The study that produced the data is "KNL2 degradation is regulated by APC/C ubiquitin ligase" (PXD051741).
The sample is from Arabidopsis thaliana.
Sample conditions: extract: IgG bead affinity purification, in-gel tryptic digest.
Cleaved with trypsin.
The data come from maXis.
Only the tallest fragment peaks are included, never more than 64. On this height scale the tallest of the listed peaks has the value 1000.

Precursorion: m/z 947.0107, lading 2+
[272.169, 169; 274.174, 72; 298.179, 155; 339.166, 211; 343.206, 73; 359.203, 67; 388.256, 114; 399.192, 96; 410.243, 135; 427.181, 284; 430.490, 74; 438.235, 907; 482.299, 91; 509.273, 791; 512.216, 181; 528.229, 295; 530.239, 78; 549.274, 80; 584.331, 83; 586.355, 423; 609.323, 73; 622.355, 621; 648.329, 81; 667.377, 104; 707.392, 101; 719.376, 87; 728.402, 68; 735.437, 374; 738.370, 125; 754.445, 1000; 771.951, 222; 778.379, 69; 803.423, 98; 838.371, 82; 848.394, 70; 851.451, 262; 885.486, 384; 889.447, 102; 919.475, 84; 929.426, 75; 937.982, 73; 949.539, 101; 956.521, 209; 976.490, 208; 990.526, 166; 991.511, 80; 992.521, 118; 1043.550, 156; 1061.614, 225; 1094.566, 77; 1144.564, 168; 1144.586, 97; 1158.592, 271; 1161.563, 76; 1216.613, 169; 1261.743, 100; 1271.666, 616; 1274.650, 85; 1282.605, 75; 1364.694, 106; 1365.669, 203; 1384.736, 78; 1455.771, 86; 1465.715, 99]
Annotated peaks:
y4: 388.256
y6: 586.355
y8: 754.445
y9: 885.486
y10: 956.521
y11: 1043.550
y12: 1158.592
y13: 1271.666
y14: 1384.736
y15: 1455.771
y15(2+): 728.402
b3: 339.166
b4: 438.235
b5: 509.273
b6: 622.355
b7: 735.437
b9-H2O: 919.475
b10-H2O: 990.526
b10-NH3: 991.511
Interpretation: (-17.03)-QNIVAILDSAMPAPTLAGK
Confidence: high, 99%
Other possibilities: none in contention
Elemental formula: C84H141N21O26S
Calculated monoisotopic mass: 1892.0077 Da
Mass error: -0.5 ppm
Bond coverage: 11 of 18